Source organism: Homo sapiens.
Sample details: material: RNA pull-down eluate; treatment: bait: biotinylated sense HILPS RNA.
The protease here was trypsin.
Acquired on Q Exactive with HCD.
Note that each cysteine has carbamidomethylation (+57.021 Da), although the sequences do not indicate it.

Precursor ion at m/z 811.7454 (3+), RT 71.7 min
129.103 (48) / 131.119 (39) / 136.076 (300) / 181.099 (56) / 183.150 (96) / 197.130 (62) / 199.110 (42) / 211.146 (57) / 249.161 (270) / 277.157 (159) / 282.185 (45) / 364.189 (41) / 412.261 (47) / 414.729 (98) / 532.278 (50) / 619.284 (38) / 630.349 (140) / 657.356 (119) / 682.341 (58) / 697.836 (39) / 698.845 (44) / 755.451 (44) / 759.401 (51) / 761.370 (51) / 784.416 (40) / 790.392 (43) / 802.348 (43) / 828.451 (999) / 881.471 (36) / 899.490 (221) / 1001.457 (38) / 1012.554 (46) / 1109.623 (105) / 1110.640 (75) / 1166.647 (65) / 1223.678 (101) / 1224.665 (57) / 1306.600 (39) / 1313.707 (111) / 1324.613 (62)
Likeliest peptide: unidentified
Precursor neutral mass: 2432.214 Da